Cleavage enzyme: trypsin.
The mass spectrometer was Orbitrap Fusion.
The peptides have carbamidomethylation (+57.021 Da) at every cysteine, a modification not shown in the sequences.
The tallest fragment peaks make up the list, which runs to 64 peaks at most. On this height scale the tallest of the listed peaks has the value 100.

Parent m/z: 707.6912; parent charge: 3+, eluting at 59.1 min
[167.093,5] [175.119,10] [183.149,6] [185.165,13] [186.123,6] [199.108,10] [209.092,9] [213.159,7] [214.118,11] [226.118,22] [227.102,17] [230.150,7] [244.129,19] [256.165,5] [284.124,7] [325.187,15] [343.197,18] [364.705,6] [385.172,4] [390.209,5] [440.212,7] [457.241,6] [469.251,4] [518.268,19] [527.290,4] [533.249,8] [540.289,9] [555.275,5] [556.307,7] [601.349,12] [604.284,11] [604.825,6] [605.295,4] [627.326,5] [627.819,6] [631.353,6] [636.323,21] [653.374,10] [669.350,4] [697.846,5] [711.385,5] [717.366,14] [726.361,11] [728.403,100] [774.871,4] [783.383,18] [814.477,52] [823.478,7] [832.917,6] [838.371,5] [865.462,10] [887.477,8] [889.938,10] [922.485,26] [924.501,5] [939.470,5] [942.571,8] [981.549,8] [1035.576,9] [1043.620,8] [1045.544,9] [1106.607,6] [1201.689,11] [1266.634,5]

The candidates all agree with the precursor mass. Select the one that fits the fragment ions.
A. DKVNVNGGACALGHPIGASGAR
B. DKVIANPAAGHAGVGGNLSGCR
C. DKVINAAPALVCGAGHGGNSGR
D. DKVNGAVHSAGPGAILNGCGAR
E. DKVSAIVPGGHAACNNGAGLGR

Candidate A. Matched b and y ions per candidate: 21 for A, 7 for B, 5 for C, 7 for D and 6 for E.

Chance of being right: 99%
Fragment assignments: {"y1": 175.119, "y4": 390.209, "y6": 518.268, "y7": 631.353, "y8": 728.403, "y8^2": 364.705, "y9": 865.462, "y10": 922.485, "y11": 1035.576, "y12": 1106.607, "y13": 1266.634, "y15^2": 697.846, "y16^2": 726.361, "y17^2": 783.383, "y18^2": 832.917, "y19^2": 889.938, "y20^2": 939.470, "y21^3": 669.350, "b2": 244.129, "b3": 343.197, "b4": 457.241, "b5": 556.307, "y17-17^2": 774.871, "b2-18": 226.118, "b2-17": 227.102, "b3-18": 325.187, "b4-17": 440.212, "internal VN-28": 186.123, "internal VN": 214.118}
Apparently also in the isolation window: LVGTTKPTIQSIR (2+), giving b2 213.159, y7 814.477, y8 942.571, y9 1043.620, y11 1201.689